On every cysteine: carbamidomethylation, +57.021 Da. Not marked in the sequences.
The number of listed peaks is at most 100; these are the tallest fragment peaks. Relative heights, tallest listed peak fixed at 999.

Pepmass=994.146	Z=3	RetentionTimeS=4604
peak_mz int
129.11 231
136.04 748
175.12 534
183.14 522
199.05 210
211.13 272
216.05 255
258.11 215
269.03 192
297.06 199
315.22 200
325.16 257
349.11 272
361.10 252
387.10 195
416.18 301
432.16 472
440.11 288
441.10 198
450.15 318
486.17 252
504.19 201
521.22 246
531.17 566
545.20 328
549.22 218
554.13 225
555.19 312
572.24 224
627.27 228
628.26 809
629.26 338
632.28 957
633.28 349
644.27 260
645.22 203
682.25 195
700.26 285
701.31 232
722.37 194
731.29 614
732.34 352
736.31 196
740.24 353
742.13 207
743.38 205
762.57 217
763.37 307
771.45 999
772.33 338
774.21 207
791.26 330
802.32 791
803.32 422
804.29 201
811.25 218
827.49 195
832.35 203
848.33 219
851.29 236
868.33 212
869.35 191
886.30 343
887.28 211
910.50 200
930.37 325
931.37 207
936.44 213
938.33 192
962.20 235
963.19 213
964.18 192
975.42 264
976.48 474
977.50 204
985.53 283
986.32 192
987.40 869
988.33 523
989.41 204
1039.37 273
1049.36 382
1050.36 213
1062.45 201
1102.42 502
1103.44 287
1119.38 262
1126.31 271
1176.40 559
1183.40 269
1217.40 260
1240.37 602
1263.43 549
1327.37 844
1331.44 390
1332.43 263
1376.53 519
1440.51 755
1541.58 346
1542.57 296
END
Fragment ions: y1 +R = 175.12; y3 +LQ = 416.18; y4 +E = 545.20; y5 +S = 632.28; y6 +V = 731.29; y7 +A = 802.32; y8 +Q = 930.37; y9 +G = 987.40; y10 +D = 1102.42; y11 +D = 1217.40; y12 +N = 1331.44; y14 +PI = 1541.58; y14^2 = 771.45; b6 = 700.26; b8 +GE = 886.30; b9 +Y = 1049.36; b5-NH3 = 554.13; b6-H2O = 682.25; b7-NH3 = 740.24; b8-H2O = 868.33; a2 = 199.05; imm. Y = 136.04; y5 isotope = 633.28; y6 isotope = 732.34; y7 isotope = 803.32; b8 isotope = 887.28; y8 isotope = 931.37; y9 isotope = 988.33; b9 isotope = 1050.36; y10 isotope = 1103.44; y12 isotope = 1332.43; y14 isotope = 1542.57
Proposed sequence: LLSQEEGEYYNIPINDDGQAVSELQR, very strong, 99%
Chemical formula: C128H198N34O48
Theoretical neutral mass: 2979.4098 Da
Intensity explained: 40%
Backbone bonds with an ion: 15 of 25
Order not shown by the fragments: L1-E6, G7-E8, Y10-I12, P13-I14, L24-Q25

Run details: The sample originates from Exaiptasia diaphana. Conditions of this sample: material: host tissue fraction (symbionts removed). enzyme=trypsin. Acquisition details: instrument Orbitrap Fusion Lumos, fragmentation HCD. Fragment masses are of low resolution, good to about 0.5 m/z.